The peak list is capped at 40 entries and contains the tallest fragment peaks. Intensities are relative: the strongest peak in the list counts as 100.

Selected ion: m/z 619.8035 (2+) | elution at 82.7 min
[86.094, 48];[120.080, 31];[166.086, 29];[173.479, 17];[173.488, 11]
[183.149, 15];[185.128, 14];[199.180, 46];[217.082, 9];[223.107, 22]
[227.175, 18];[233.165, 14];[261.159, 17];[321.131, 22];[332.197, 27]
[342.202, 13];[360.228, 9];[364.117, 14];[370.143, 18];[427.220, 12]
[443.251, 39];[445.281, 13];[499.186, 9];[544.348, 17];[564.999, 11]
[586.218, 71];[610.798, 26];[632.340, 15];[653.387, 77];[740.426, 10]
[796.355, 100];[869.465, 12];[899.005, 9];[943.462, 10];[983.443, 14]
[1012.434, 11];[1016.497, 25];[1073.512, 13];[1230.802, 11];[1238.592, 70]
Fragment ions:
  166.09 y1 +F
  223.11 y2 +G
  370.14 y3 +M(ox)
  499.19 y4 +E
  586.22 y5 +S
  796.36 y7 +PI
  1012.43 y9 +DT
  227.18 b2 +II
  342.20 b3 +D
  443.25 b4 +T
  653.39 b6 +PI
  740.43 b7 +S
  869.47 b8 +E
  1016.50 b9 +M(ox)
  1073.51 b10 +G
  199.18 a2
  610.80 precursor-H2O^2
  1238.59 precursor
  217.08 internal-DT
  364.12 internal-SEM(ox)
  427.22 internal-IDTP
  86.09 L/I immonium
  120.08 F immonium
Best hit: IIDTPISEM(ox)GF [0.99]
Chemical formula: C55H87N11O19S | Monoisotopic mass: 1237.5900 Da | Share of listed intensity explained: 75% | Bond coverage: 8 of 10 | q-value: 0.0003 | Protein: Pyruvate dehydrogenase E1 component subunit beta, mitochondrial (PDHB, P11177) | Residues: 82-92 | Organism: Homo sapiens

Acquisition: Species: Homo sapiens. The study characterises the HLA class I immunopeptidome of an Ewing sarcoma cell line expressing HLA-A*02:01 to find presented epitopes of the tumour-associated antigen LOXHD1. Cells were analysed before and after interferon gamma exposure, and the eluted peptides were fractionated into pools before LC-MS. Sample conditions: run type: fraction series; strain: SK-N-MC expressing HLA-A*02:01; material: cells; health: Ewing sarcoma; treatment: untreated; extract: HLA class I peptides (bb7.2 immunoprecipitation); fraction: 5. The peptides were measured without protease digestion. The measurements were made on Orbitrap Fusion.